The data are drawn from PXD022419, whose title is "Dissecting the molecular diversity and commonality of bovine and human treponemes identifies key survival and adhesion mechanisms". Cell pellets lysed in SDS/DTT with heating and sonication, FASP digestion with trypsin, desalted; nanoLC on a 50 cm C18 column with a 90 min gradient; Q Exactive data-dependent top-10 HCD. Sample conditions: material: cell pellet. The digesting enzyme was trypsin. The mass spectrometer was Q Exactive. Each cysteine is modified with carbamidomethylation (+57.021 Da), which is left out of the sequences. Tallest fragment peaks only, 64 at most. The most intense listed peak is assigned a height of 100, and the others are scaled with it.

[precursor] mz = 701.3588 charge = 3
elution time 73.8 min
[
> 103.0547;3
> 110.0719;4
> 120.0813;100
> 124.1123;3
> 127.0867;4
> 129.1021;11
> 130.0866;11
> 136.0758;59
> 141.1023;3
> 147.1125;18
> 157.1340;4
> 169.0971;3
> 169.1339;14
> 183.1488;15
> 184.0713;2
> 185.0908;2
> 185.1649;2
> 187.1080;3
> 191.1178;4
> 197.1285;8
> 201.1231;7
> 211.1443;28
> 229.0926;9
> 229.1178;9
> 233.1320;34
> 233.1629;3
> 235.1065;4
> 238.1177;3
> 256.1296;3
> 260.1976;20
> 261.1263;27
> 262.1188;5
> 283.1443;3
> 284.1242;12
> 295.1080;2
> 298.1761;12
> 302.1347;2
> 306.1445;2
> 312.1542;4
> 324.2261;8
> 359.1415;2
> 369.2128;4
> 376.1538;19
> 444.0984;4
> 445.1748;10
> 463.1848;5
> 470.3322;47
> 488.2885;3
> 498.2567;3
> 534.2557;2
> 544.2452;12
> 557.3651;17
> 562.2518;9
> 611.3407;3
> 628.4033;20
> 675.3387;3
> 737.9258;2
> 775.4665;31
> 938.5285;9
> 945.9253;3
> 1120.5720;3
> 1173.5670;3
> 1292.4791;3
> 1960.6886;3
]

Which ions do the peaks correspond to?
* 147.11 = y1
* 260.20 = y2
* 470.33 = y4
* 557.37 = y5
* 628.40 = y6
* 775.47 = y7
* 938.53 = y8
* 261.13 = b2
* 376.15 = b3
* 463.18 = b4
* 562.25 = b5
* 675.34 = b6
* 129.10 = y1-H2O
* 130.09 = y1-NH3
* 197.13 = b2-CH4SO
* 312.15 = b3-CH4SO
* 445.17 = b4-H2O
* 498.26 = b5-CH4SO
* 544.25 = b5-H2O
* 611.34 = b6-CH4SO
* 233.13 = a2
* 534.26 = a5
* 169.10 = internal SV-H2O
* 183.15 = internal PL-CO
* 185.09 = internal SP
* 187.11 = internal SV
* 201.12 = internal LD-CO
* 211.14 = internal PL
* 229.09 = internal NN
* 229.12 = internal LD
* 238.12 = internal ASP-H2O
* 256.13 = internal ASP
* 262.12 = internal FN
* 284.12 = internal DSV-H2O
* 298.18 = internal SPL
* 302.13 = internal DSV
* 306.14 = internal FAS
* 324.23 = internal PLI
* 369.21 = internal ASPL
* 120.08 = imm(F)
* 136.08 = imm(Y)

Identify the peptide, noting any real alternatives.
M[Oxidation]LDSVIFNNNYFASPLIK
Probability: 99%

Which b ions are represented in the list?
b2, b3, b4, b5 and b6.

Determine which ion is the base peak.
What appears at m/z 120.0813 is imm(F), namely the immonium ion of phenylalanine.

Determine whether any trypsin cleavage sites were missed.
No missed sites.

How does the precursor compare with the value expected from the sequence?
That is an error of -0.4 ppm, since the calculated m/z is 701.3591.